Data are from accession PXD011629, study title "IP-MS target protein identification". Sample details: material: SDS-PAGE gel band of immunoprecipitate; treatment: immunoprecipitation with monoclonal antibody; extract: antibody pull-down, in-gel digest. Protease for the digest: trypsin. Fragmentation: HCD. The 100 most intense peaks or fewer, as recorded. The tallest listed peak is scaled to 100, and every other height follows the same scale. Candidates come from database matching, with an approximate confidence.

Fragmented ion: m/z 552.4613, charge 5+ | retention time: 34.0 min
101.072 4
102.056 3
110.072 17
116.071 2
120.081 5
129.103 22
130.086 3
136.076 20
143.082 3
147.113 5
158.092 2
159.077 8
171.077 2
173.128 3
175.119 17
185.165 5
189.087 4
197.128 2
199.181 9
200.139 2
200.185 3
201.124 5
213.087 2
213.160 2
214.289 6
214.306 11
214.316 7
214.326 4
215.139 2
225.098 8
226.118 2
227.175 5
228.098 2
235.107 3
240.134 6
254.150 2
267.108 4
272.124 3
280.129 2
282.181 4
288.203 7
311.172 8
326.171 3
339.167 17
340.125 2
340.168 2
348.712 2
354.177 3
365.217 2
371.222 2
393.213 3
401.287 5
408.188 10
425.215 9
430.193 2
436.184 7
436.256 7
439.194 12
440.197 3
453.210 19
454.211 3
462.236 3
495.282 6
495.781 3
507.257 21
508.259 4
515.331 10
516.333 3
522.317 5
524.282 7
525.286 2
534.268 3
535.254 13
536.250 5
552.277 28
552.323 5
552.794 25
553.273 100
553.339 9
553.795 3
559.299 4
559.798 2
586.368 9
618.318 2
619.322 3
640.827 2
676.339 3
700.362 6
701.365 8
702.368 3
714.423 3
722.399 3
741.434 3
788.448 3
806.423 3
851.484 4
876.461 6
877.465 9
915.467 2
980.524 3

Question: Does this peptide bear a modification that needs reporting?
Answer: Yes. Reportable: oxidation on M10.

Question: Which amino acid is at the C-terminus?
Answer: Arginine [R].

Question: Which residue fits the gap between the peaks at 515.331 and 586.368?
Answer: The gap comes to 71.037. The residue that fits is alanine (A), residue mass 71.037.

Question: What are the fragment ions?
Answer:
175.119	y(1)
288.203	y(2)
401.287	y(3)
515.331	y(4)
586.368	y(5)
714.423	y(6)
851.484	y(7)
980.524	y(8)
559.299	y(9)++
640.827	y(10)++
676.339	y(11)++
430.193	b(4)
158.092	y(1)-NH3
159.077	a(2)
101.072	immonium Q
102.056	immonium E
110.072	immonium H
136.076	immonium Y
516.333	y(4) isotope
559.798	y(9)++ isotope

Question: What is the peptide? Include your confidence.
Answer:
1. DAKDKLESEM(+15.99)EDAYHEHQANLLR, almost certain

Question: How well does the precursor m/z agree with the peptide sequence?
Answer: The computed m/z is 552.4606; the error is therefore +1.3 ppm.